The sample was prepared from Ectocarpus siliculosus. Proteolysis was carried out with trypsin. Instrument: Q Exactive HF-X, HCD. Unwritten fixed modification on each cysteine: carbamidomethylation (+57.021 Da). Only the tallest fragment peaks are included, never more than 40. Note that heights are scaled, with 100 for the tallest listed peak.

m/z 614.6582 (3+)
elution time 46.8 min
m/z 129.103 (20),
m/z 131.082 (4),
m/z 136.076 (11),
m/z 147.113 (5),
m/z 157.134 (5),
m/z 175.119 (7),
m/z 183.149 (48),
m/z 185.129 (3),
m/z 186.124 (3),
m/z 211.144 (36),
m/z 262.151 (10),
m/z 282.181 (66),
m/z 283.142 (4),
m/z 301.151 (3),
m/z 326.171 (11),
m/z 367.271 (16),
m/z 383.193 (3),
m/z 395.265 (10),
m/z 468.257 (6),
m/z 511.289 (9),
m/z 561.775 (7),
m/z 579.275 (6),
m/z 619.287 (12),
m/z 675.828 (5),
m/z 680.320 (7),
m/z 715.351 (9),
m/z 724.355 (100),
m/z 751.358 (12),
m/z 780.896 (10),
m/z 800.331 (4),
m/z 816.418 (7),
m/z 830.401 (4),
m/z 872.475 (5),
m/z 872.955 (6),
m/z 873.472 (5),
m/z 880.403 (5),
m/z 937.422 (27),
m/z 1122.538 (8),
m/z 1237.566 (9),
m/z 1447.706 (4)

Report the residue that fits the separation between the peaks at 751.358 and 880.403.
The two peaks differ by 129.045; this matches glutamate (E), residue mass 129.043.

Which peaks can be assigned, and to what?
y1 175.119
y2 262.151
y5 579.275
y6 680.320
y7 751.358
y8 880.403
y9 937.422
y11 1122.538
y11++ 561.775
y12 1237.566
y12++ 619.287
y13++ 675.828
y14 1447.706
y14++ 724.355
y15++ 780.896
y16++ 816.418
y17++ 872.955
b2 211.144
b3 282.181
b4 395.265
y14-H2O++ 715.351
a2 183.149
a4 367.271
LA-CO internal 157.134
LA internal 185.129
GK internal 186.124
DGK internal 301.151
PID internal 326.171
PIDG internal 383.193
PIDGK internal 511.289

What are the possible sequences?
PLAIPIDGKGEATSTESR 99%

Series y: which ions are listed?
y1, y2, y5, y6, y7, y8, y9, y11, y12, y13, y14, y15, y16 and y17.

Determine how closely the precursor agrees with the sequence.
Expected m/z 614.6583; deviation -0.2 ppm.

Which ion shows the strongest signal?
m/z 724.355, ion y14++, the last 14 residues (PIDGKGEATSTESR), charge 2+.